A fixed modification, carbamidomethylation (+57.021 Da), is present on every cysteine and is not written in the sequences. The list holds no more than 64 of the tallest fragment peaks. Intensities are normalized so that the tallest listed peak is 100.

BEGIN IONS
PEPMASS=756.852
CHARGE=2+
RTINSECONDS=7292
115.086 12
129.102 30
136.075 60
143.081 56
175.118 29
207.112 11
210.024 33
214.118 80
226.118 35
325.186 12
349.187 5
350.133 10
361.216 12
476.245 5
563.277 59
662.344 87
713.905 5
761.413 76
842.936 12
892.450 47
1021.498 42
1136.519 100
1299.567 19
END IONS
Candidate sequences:
1) AAAYDEMVVSDSVR [high]
Explained intensity: 81%
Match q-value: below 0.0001
Protein: PIN like domain-containing protein (PP_3067, Q88ID2)
Residues: 152-165
Organism: Pseudomonas putida
Observed mass: 1511.689 Da
Order taken from the database: S12-V13
Fragment matches: 115.09: a2+ | 136.08: Imm-Y | 143.08: b2+ | 175.12: y1+ | 214.12: b3+ | 350.13: int(AYD) | 361.22: y3+ | 476.25: y4+ | 563.28: y5+ | 662.34: y6+ | 761.41: y7+ | 892.45: y8+ | 1021.50: y9+ | 1136.52: y10+

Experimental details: The sample material stems from Pseudomonas putida KT2440. Conditions of this sample: strain: PaW85 (KT2440 isogenic); material: whole cells; genotype: wild type; medium: M9 glucose + casamino acids; time: mid-log phase. Cleaved with trypsin. For these measurements the instrument was LTQ Orbitrap XL.